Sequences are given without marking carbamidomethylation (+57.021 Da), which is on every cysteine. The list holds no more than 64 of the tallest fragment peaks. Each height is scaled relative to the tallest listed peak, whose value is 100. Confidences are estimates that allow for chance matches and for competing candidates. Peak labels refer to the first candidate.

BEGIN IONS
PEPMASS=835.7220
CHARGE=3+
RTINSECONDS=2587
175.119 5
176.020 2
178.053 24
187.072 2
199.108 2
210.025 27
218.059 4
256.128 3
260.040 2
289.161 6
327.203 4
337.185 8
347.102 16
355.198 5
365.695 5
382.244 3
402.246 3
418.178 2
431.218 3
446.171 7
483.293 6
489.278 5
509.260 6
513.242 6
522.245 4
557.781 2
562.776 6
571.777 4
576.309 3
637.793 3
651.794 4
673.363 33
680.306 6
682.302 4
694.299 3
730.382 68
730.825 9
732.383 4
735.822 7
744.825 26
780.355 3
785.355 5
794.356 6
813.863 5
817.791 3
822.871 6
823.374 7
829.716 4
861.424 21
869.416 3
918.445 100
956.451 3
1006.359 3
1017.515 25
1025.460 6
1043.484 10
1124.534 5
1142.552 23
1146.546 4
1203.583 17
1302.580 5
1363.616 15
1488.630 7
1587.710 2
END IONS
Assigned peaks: y1 +R at 175.119; y2 +N at 289.161; y3 +L at 402.246; y4 +S at 489.278; y5 +S at 576.309; y6 +P at 673.363; y6++ at 337.185; y7 +G at 730.382; y7++ at 365.695; y8 +M at 861.424; y8++ at 431.218; y9 +G at 918.445; y10 +V at 1017.515; y10++ at 509.260; y11 +E at 1146.546; y12 +G at 1203.583; y13 +C at 1363.616; y13++ at 682.302; b2 +TP at 199.108; b3 +G at 256.128; b4 +V at 355.198; b5 +K at 483.293; b8 +PCE at 869.416; b9 +S at 956.451; b10 +S at 1043.484; b10++ at 522.245; b11 +V at 1142.552; b11++ at 571.777; b12 +C at 1302.580; b12++ at 651.794; b13++ +G at 680.306; b14 +E at 1488.630; b14++ at 744.825; b15 +V at 1587.710; b15++ at 794.356; b16++ +G at 822.871; b10-H2O++ at 513.242; b11-H2O at 1124.534; b11-H2O++ at 562.776; b14-H2O++ at 735.822; b15-H2O++ at 785.355; b16-H2O++ at 813.863; a4 at 327.203; p-H2O+++ at 829.716; GE internal at 187.072; CG internal at 218.059; CGE internal at 347.102; PGVK internal at 382.244; VCGE internal at 446.171; b16++ isotope at 823.374
Leading candidate: TPGVKPCESSVCGEVGMGPSSLNR
Confidence: high
Other possibilities: -
Error: -0.6 ppm
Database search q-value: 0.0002
Protein match: Zinc finger protein 627 (ZNF627, Q7L945)
Residues: 95-118
Species: Homo sapiens

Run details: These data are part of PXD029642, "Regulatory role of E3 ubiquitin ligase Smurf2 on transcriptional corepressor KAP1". Sample organism: Homo sapiens. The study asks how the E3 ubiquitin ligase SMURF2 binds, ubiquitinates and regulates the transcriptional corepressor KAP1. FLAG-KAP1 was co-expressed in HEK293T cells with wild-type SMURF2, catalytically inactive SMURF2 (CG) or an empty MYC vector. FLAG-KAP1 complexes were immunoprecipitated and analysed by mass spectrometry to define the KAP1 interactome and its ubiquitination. Experimental condition: strain: HEK293T; material: cells; genotype: FLAG-KAP1 overexpression. The protease here was trypsin. The peptide ions were fragmented by HCD; the mass spectrometer was Q Exactive.